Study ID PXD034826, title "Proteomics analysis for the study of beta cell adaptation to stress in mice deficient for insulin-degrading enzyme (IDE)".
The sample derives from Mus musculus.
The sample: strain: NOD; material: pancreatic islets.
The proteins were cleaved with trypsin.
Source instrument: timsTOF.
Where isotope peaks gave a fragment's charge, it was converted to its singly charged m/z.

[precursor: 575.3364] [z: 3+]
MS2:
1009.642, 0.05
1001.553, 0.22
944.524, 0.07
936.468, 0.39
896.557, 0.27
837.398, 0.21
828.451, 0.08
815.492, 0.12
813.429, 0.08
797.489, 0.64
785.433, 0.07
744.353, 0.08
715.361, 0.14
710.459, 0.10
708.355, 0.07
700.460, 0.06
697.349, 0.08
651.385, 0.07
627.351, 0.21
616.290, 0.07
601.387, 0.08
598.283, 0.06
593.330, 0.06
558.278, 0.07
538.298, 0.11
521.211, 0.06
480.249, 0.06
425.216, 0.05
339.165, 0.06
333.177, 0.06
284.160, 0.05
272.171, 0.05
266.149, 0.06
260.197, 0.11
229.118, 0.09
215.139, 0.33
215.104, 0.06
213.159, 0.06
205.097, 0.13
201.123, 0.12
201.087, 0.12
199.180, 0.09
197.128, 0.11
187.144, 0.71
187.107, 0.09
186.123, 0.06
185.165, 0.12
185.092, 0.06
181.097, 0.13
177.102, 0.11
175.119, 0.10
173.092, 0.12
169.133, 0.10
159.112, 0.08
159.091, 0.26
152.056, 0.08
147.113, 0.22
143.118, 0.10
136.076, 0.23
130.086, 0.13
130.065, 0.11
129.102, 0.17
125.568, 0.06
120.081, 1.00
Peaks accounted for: 129.102: y1-18 | 130.086: y1-17 | 147.113: y1 | 169.133: a2 | 187.144: y3^2+ | 197.128: b2 | 260.197: y2 | 266.149: b3-18 | 284.160: b3 | 425.216: SSLH internal | 697.349: b8-18 | 710.459: y6 | 715.361: b8 | 797.489: y7 | 828.451: b9 | 896.557: y8 | 1009.642: y9
ID: VPSVSSSALVSSLHLLK
Estimated confidence: 0.99
Close rivals: -
Modified residues: none | Monoisotopic mass: 1722.9880 Da | Intensity explained: 33% | Cleavages seen: 9 of 16 | Protein: Coatomer subunit gamma-1 (Copg1, Q9QZE5) | Residues: 152-168 | Order not shown by the fragments: V1-P2, V4-A8, S12-H14